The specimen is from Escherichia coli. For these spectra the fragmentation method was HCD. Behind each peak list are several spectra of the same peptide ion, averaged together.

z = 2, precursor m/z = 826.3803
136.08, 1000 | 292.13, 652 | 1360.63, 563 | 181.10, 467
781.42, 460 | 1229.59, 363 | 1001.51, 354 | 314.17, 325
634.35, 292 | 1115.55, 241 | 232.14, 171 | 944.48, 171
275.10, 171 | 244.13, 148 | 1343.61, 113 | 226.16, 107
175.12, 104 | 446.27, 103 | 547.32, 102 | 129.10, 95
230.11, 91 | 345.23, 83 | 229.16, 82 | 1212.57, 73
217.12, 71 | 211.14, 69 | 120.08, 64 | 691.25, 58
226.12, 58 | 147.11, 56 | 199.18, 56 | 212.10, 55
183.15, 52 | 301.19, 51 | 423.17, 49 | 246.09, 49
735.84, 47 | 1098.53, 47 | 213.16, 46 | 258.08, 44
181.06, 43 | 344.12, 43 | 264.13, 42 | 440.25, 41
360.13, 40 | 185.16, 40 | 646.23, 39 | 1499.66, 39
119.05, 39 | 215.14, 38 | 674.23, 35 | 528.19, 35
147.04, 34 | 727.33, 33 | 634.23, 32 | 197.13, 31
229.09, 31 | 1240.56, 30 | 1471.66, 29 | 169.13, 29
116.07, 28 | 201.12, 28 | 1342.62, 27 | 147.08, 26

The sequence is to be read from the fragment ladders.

The precursor has m/z 826.3803 and charge 2+, which gives a neutral mass of 1650.746 Da.

Take water plus a proton (19.018) as the start and read the y series from the C-terminus:
y1 175.12: +156.10 = R
y2 232.14: +57.02 = G
y3 345.23: +113.09 = L/I
y4 446.27: +101.04 = T
y5 547.32: +101.05 = T
y6 634.35: +87.03 = S
y7 781.42: +147.07 = F
y8 944.48: +163.06 = Y
y9 1001.51: +57.03 = G
y10 1115.55: +114.04 = N
y11 1229.59: +114.04 = N
y12 1360.63: +131.04 = M
Whole peptide (MH+) minus the last y ion: 291.12 = perhaps Q + Y (order unknown)

The b series is read from the N-terminus and starts from a proton (1.007):
b2 292.13: +291.12 = perhaps Q + Y (order unknown)
b3 423.17: +131.04 = M

Partial sequence: [291.12 Da]MNNGYFSTTLGR. Leu and Ile weigh the same, so both are written L.

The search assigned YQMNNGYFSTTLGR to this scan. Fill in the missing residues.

YQ weighs 291.122, for the gap of 291.12.
Its calculated mass is 1650.746 Da, and the precursor gives 1650.746.

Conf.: 99%
Ion assignments: imm(F) at 120.08, imm(Y) at 136.08, y1+ at 175.12, internal TL-H2O at 197.13, internal TL at 215.14, internal NN at 229.09, y2+ at 232.14, internal MN at 246.09, a2+ at 264.13, b2-NH3+ at 275.10, b2+ at 292.13, y3+ at 345.23, internal MNN at 360.13, b3+ at 423.17, y4+ at 446.27, y5+ at 547.32, b5-NH3+ at 634.23, y6+ at 634.35, b6-NH3+ at 691.25, y13-H2O++ at 735.84, y7+ at 781.42, y8+ at 944.48, y9+ at 1001.51, y10-NH3+ at 1098.53, y10+ at 1115.55, y11-NH3+ at 1212.57, y11+ at 1229.59, y12-H2O+ at 1342.62, y12-NH3+ at 1343.61, y12+ at 1360.63, y13-NH3+ at 1471.66